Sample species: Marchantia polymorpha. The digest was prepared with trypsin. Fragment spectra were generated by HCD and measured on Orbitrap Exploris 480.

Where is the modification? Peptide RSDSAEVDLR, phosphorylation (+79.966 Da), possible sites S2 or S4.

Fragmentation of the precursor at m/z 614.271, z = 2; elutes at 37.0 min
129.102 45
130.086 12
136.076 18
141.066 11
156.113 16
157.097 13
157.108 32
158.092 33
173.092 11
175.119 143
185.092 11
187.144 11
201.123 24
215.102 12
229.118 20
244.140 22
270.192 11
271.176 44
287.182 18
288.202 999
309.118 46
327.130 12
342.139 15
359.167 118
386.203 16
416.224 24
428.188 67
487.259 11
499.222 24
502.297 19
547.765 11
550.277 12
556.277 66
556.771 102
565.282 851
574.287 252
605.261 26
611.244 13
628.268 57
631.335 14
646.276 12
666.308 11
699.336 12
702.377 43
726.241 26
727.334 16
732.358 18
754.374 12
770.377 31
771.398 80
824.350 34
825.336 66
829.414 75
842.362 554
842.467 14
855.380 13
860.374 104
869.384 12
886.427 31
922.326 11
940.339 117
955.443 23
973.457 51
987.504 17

The fragment evidence, b2 at 244.140 and b3 at 359.167, agrees with S4 but not with S2. Assigned site S4: RSDS(ph)AEVDLR.

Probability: 99%
Peak assignments:
y1-H2O	157.108
y1-NH3	158.092
y1	175.119
internal EV-CO	201.123
internal VD	215.102
internal EV	229.118
b2	244.140
y2-H2O	270.192
y2-NH3	271.176
y2	288.202
b3-NH3	342.139
b3	359.167
y3-NH3	386.203
b4-H3PO4	428.188
b5-H3PO4	499.222
y4	502.297
precursor-H3PO4^2	565.282
precursor-H2O^2	605.261
b6-H3PO4	628.268
y5	631.335
y6	702.377
b6	726.241
b7-H3PO4	727.334
y7-H3PO4	771.398
b8-H3PO4	842.362
y8-H3PO4	886.427
b8-H2O	922.326
b8	940.339
b9-H3PO4	955.443
y9-H3PO4	973.457